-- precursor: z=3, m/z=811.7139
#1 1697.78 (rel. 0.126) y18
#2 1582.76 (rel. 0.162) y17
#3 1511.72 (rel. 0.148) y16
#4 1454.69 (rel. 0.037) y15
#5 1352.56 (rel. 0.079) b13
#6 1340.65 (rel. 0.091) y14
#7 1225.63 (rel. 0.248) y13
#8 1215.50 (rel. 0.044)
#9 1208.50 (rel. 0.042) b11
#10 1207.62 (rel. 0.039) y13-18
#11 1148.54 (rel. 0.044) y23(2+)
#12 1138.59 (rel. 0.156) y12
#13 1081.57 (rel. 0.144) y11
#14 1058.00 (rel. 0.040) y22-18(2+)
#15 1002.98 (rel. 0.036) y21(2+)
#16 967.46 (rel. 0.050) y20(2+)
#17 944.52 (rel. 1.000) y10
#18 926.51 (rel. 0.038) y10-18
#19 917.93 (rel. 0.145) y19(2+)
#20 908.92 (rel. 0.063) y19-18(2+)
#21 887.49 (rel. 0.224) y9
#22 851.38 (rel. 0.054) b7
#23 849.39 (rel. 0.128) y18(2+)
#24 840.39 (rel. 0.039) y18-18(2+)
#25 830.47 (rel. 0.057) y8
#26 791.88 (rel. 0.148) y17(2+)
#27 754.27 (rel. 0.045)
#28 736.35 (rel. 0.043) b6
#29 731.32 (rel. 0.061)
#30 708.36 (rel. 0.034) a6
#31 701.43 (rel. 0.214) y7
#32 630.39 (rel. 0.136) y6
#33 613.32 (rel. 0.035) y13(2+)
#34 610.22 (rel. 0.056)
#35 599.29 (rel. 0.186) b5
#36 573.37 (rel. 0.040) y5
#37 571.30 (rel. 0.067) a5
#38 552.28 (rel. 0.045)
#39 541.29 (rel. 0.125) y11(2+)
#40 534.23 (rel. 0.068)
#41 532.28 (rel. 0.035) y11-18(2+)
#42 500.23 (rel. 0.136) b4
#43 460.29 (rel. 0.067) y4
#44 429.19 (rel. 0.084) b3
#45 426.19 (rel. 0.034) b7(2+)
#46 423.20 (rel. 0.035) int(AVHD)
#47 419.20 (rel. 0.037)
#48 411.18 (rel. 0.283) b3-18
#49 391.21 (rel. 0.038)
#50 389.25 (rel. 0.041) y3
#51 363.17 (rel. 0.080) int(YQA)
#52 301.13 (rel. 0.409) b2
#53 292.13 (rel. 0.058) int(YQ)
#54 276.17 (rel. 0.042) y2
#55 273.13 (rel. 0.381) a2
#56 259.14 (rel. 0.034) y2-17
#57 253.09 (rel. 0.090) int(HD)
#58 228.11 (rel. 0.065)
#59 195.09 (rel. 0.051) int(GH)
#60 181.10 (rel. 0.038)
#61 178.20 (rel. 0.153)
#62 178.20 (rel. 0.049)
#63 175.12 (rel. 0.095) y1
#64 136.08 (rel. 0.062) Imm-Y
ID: HYQAVHDAGNDSGHGGEAGLALTR, confident, 99%
Mods: none; Formula: C101H153N35O36; Monoisotopic mass: 2432.1217 Da; Error: -0.8 ppm; Backbone bonds with an ion: 23 of 23; Source protein: Early endosome antigen 1 (Eea1, Q8BL66); Position in protein: 59-82; Species: Mus musculus

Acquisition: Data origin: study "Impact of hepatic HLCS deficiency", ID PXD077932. Species: Mus musculus. The sample: run type: fraction series; material: liver; genotype: Hlcs floxed; time: 24 h fasted; tmt mix: eGFP-injected control and iCre-injected Hlcs liver knockout; fraction: 16. Protease used: trypsin. Spectra were acquired by HCD fragmentation; the instrument was Orbitrap Fusion Lumos.